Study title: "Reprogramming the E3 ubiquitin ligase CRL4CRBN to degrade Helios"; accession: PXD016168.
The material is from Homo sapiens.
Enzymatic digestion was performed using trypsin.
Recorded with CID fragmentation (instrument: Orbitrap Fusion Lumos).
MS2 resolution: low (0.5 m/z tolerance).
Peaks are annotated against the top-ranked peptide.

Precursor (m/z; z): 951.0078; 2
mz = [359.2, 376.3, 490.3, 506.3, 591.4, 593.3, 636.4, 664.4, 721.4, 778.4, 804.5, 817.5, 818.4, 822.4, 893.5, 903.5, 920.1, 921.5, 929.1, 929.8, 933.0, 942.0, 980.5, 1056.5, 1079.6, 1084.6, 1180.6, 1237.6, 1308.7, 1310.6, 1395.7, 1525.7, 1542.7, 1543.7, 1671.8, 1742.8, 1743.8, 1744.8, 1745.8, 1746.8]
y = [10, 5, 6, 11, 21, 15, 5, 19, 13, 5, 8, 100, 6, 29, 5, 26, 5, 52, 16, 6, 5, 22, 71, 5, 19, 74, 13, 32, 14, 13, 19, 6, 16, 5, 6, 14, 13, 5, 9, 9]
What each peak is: 376.3 y1 +K[+229.1629] | 490.3 y2 +N | 591.4 y3 +T | 817.5 y5 +PE | 980.5 y6 +Y | 1079.6 y7 +V | 1180.6 y8 +T | 1237.6 y9 +G | 1308.7 y10 +A | 1395.7 y11 +S | 1542.7 y12 +F | 359.2 b1 +[+229.1629]-E | 506.3 b2 +F | 593.3 b3 +S | 664.4 b4 +A | 721.4 b5 +G | 822.4 b6 +T | 921.5 b7 +V | 1084.6 b8 +Y | 1310.6 b10 +PE | 804.5 b6-H2O | 903.5 b7-H2O | 636.4 a4 | 893.5 a7 | 1056.5 a8 | 942.0 precursor-H2O++ | 818.4 y5 M+1 | 1543.7 y12 M+1
Candidate sequences: {"[+229.1629]-EFSAGTVYPETNK[+229.1629]": "99%"}
Modifications: a TMT 6/10/11-plex tag on the N-terminus and a TMT 6/10/11-plex tag on K13 | Formula: C80[13C]8H135N17[15N]2O27 | Calculated mass: 1899.9984 Da | Explained intensity: 86% | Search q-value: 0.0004 | From protein: NEDD4-binding protein 1 (N4BP1, O75113) | Location: 396-408 | Observed mass: 1900.001 Da